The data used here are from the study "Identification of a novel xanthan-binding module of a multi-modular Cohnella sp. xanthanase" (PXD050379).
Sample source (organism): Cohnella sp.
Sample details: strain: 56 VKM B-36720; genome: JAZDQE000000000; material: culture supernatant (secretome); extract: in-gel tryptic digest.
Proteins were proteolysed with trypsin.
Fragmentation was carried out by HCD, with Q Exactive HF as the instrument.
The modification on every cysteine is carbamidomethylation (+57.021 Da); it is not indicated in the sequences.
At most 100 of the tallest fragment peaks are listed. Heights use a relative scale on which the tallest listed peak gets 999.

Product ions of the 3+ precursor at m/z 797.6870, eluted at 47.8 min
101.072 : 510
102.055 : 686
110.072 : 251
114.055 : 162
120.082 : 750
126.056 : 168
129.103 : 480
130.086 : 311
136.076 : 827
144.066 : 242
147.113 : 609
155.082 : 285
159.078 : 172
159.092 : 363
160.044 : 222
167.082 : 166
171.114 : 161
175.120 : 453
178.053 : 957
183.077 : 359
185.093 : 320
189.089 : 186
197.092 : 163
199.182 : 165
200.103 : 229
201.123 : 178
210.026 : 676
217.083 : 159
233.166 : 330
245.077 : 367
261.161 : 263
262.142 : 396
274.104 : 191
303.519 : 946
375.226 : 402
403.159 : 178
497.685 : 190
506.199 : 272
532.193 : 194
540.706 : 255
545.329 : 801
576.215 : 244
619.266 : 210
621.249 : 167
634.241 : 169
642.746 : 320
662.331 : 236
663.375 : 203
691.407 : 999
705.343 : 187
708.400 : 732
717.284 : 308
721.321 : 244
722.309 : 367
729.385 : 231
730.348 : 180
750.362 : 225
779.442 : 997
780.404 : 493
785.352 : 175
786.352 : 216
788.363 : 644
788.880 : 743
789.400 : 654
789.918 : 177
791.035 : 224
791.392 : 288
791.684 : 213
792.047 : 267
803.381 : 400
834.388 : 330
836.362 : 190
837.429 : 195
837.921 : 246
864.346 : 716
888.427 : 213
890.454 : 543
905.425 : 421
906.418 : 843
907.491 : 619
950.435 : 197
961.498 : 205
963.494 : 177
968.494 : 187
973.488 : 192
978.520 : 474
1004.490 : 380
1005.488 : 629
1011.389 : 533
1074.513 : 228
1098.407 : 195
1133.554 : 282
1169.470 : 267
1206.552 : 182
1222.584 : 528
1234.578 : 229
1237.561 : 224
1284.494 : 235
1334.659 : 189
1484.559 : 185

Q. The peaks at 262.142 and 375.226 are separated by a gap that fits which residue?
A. The peaks are 113.084 apart, matching leucine or isoleucine (L/I) with residue mass 113.084.

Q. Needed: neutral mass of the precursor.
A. M = (m/z − 1.00728) × 3 = 2390.039 Da.

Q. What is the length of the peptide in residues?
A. Length: 21 residues.

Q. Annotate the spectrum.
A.
  101.072 Imm-Q
  102.055 Imm-E
  120.082 Imm-F
  129.103 y1-H2O+
  130.086 y1-NH3+
  136.076 Imm-Y
  147.113 y1+
  189.089 a2+
  217.083 b2+
  262.142 y2+
  274.104 SAD internal
  375.226 y3+
  497.685 b8-NH3++
  506.199 b8++
  540.706 b9-H2O++
  545.329 y5+
  576.215 b10-H2O++
  634.241 b11-NH3++
  642.746 b11++
  708.400 y6+
  717.284 b6+
  779.442 y7+
  791.684 precursor-H2O+++
  836.362 a7+
  864.346 b7+
  890.454 y8-NH3+
  907.491 y8+
  961.498 y9-NH3+
  978.520 y9+
  1011.389 b8+
  1098.407 b9+
  1169.470 b10+
  1222.584 y11+
  1284.494 b11+
  1484.559 b13+

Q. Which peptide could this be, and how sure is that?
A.
1. DTDRDNFM(ox)SADEAQAYGLIDK | high